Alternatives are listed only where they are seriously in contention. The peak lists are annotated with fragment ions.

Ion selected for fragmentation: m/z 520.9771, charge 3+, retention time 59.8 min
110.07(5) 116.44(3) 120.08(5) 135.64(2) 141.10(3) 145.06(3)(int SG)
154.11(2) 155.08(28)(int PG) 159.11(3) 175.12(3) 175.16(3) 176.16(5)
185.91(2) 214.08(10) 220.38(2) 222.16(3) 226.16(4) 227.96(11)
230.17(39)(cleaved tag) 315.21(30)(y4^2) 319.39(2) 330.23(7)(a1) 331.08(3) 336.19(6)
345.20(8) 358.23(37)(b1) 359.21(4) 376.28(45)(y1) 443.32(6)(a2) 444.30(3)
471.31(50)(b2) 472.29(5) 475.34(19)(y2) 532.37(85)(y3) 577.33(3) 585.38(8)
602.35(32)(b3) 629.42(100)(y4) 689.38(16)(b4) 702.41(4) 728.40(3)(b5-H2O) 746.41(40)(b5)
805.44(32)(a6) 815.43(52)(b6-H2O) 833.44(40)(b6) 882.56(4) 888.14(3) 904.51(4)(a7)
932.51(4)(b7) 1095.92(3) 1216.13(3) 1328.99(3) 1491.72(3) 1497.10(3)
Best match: [TMT6plex]-QIMSGSVPGVK[TMT6plex] (prob. 0.99)
Modified residues: a TMT 6/10/11-plex tag on the N-terminus and a TMT 6/10/11-plex tag on K11
Chemical formula: C63[13C]8H123N15[15N]2O19S
Theoretical neutral mass: 1559.9111 Da
Matched intensity: 84%
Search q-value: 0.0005
Precursor neutral mass: 1559.909 Da
Order not fixed by the main ion series: none

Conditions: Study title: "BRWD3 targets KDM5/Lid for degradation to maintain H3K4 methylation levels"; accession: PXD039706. Material from Drosophila melanogaster was analysed. The sample: material: embryos; time: 18-24 h after egg laying; extract: anti-HA immunoprecipitation; mixed conditions: BRWD3-HA IP and Oregon-R control IP, 3 replicates each. Peptides were generated by digestion with trypsin. Spectra were acquired by HCD fragmentation; the instrument was Orbitrap Fusion.